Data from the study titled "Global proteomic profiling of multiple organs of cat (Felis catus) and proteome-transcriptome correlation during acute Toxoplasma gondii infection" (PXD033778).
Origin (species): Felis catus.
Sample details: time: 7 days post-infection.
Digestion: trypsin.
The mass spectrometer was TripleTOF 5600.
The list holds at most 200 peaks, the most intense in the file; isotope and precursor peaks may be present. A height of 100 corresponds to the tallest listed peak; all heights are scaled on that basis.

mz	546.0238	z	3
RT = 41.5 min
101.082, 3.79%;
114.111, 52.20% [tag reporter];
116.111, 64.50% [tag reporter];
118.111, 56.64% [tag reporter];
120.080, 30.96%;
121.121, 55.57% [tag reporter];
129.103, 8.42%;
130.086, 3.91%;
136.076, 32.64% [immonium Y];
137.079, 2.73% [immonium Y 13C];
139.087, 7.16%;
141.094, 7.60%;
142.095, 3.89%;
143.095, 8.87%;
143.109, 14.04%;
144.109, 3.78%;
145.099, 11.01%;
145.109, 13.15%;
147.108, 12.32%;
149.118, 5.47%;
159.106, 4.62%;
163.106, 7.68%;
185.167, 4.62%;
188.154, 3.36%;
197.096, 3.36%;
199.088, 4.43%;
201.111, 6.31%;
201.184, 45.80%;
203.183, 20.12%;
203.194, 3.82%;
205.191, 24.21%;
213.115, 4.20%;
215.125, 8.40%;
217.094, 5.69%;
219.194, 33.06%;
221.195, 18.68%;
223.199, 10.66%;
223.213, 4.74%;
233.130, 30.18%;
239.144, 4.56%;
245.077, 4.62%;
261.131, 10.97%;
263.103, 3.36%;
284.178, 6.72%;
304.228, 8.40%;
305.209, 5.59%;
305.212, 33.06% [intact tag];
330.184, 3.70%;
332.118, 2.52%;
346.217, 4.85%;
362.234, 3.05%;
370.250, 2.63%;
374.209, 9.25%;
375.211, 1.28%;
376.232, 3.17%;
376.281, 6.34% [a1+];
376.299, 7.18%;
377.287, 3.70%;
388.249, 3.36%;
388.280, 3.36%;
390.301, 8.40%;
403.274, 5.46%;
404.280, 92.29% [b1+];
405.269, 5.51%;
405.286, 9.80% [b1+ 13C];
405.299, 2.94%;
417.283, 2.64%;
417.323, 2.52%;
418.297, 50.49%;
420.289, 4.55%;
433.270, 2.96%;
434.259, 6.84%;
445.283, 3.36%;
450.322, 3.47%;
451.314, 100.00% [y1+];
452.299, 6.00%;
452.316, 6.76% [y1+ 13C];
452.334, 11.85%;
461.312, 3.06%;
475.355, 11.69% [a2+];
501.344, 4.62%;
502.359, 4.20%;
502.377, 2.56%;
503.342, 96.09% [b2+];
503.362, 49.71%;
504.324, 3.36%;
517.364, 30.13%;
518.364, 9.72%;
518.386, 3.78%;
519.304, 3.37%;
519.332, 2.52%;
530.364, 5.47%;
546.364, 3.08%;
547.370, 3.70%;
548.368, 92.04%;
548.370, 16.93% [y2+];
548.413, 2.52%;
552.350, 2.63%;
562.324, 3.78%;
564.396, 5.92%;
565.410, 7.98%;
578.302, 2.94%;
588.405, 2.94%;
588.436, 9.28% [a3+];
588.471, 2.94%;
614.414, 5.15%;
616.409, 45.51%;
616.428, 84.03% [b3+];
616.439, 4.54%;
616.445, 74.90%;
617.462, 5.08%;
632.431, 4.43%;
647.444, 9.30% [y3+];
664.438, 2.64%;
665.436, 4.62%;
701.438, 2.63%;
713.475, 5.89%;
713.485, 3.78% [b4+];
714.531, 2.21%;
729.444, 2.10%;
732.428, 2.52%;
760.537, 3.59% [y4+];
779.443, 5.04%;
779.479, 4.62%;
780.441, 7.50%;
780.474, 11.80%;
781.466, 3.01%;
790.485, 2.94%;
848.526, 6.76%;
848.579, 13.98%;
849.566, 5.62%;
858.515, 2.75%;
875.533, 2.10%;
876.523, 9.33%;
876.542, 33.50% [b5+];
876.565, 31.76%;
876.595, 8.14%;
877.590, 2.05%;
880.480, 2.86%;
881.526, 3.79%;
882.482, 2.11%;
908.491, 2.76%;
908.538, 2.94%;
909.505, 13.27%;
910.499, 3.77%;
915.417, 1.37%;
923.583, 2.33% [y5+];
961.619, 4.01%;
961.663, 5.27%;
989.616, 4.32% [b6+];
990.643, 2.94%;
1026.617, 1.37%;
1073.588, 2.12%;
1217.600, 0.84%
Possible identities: {"(itraq8)-VVLPYLVPK(itraq8)": "99%"}
Modified residues: an iTRAQ 8-plex tag on the N-terminus and an iTRAQ 8-plex tag on K9; Calculated mass: 1635.0585 Da; Precursor error: -5.4 ppm; Backbone bonds with an ion: 8 of 8; Protein match: TOG domain-containing protein (GCN1, A0ABI7ZU50); Taxon: Felis catus